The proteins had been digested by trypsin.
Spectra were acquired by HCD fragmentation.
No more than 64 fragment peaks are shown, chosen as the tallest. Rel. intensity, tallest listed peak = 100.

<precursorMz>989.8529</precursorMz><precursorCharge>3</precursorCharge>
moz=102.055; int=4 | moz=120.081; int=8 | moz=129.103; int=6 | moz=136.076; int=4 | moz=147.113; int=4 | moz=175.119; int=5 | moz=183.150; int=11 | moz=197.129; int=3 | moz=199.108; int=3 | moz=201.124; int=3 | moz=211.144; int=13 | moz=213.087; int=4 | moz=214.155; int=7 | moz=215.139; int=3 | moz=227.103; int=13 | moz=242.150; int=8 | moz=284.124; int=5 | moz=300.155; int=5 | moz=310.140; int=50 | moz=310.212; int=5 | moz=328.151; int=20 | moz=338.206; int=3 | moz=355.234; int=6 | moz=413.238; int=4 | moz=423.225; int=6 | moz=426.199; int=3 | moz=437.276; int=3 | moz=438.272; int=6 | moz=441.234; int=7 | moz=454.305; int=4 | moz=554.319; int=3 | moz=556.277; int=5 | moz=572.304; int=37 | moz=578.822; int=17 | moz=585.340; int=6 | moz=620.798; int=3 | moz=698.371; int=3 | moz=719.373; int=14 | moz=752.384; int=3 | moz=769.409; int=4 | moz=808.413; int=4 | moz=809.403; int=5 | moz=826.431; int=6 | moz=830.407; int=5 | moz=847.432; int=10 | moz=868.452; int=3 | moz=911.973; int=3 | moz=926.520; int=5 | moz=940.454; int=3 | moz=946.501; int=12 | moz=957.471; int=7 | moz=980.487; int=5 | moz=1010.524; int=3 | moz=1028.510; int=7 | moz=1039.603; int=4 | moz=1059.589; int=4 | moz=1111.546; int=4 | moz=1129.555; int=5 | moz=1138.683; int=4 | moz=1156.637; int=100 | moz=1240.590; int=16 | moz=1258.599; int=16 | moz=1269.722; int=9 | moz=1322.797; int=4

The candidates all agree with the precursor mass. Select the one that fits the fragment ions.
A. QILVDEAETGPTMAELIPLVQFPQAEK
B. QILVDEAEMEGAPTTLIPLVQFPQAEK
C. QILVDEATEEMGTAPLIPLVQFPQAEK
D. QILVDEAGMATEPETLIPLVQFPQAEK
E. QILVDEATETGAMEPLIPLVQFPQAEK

Answer: D
Matched b and y ions per candidate: 14 for A, 14 for B, 14 for C, 19 for D and 14 for E.

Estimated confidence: very strong
Peaks accounted for: y_1 147.113, y_5 572.304, y_6 719.373, y_7 847.432, y_8 946.501, y_9 1059.589, y_10 1156.637, y_10^2+ 578.822, y_11 1269.722, b_2 242.150, b_3 355.234, b_4 454.305, b_6 698.371, b_7 769.409, b_8 826.431, b_9 957.471, b_10 1028.510, b_11 1129.555, b_12 1258.599, y_1-H2O 129.103, y_7-NH3 830.407, b_3-NH3 338.206, b_4-NH3 437.276, b_7-NH3 752.384, b_8-H2O 808.413, b_8-NH3 809.403, b_9-NH3 940.454, b_11-H2O 1111.546, b_12-H2O 1240.590, a_2 214.155, internal IP-CO 183.150, internal TL-H2O 197.129, internal EP-CO 199.108, internal IP 211.144, internal TL 215.139, internal EP 227.103, internal TEP-H2O 310.140, internal PLV 310.212, internal TEP 328.151, internal PQAE 426.199, internal PLVQ 438.272, internal PETL 441.234, internal PETLI 554.319, internal PLVQF 585.340, immonium E 102.055, immonium F 120.081